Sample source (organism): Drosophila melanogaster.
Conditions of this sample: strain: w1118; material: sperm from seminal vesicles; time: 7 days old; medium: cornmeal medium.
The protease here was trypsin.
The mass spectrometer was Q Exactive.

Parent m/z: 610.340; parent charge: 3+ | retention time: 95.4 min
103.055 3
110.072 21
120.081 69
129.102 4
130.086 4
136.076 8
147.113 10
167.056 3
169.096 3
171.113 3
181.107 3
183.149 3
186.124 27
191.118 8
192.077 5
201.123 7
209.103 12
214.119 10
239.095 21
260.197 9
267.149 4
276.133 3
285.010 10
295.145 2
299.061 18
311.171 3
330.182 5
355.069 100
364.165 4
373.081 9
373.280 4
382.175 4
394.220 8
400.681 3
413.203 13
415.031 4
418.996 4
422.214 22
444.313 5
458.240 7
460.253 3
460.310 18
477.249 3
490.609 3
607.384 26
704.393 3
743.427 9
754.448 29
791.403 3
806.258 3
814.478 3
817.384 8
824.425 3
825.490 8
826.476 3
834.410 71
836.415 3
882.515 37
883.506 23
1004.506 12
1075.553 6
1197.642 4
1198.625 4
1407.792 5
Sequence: NVAHPISDIGAFFSLLK
Confidence: probable
Mods: none
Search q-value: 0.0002
Measured neutral mass: 1827.998 Da
Fragment annotation:
* 110.07 = Imm-H
* 120.08 = Imm-F
* 129.10 = y1-H2O
* 130.09 = y1-NH3
* 147.11 = y1
* 171.11 = int. VA
* 181.11 = int. AH-CO
* 186.12 = a2
* 201.12 = int. IS
* 209.10 = int. AH
* 214.12 = b2
* 260.20 = y2
* 267.15 = b3-H2O
* 276.13 = int. GAF
* 295.15 = int. FF
* 364.17 = int. FFS-H2O
* 373.28 = y3
* 382.18 = int. FFS
* 394.22 = a4
* 413.20 = int. PISD
* 422.21 = b4
* 460.31 = y4
* 607.38 = y5
* 704.39 = y13++
* 754.45 = y6
* 817.38 = b8-NH3
* 825.49 = y7
* 834.41 = b8
* 882.52 = y8
* 1004.51 = b10
* 1075.55 = b11
* 1197.64 = y11
* 1407.79 = y13